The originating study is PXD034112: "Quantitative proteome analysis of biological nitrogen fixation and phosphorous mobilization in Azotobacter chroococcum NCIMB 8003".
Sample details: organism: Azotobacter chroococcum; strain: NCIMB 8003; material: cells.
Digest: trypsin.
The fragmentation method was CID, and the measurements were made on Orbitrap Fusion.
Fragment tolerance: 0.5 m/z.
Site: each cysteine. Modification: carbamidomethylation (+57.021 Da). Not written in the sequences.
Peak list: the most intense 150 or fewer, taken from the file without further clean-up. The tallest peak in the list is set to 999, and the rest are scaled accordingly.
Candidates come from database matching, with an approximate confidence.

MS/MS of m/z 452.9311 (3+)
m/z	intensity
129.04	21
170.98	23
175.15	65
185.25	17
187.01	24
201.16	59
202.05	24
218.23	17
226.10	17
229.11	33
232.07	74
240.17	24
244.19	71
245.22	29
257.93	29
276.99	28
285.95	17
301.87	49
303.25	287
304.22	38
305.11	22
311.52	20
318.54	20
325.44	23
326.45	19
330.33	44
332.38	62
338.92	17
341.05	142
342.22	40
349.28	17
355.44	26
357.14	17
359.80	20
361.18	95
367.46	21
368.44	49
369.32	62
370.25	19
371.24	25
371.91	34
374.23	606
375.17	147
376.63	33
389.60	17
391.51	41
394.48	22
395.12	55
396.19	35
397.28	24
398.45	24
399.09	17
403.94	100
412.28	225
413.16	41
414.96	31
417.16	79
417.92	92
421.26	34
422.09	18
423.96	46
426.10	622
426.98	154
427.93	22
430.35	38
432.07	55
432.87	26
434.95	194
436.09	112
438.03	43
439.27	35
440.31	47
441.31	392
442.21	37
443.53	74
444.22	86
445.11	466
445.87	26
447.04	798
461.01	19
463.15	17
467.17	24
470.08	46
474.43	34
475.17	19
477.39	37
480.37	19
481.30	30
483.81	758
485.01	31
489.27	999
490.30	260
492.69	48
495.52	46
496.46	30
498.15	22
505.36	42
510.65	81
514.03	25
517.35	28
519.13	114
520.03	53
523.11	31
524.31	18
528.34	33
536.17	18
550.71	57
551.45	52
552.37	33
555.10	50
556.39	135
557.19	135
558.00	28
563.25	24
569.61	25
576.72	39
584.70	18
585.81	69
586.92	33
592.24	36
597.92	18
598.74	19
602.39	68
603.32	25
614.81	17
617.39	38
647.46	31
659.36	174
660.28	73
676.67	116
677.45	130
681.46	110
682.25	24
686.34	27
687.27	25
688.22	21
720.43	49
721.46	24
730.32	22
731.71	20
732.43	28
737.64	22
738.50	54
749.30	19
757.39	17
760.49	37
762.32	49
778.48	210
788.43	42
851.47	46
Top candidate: QKKIAEGLDAAGR, probability 99%
Calculated monoisotopic mass: 1355.7521 Da; Cleavages seen: 8 of 12; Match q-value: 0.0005; Observed mass: 1355.771 Da
Marked peaks: y(1)+ 175.15, y(2)+ 232.07, y(3)+ 303.25, y(4)+ 374.23, y(4)+ iso1 375.17, b(8)++ 434.95, prec-H2O+++ 447.04, y(5)+ 489.27, y(5)+ iso1 490.30, y(6)+ 602.39, y(6)+ iso1 603.32, y(7)+ 659.36, y(7)+ iso1 660.28, y(8)+ 788.43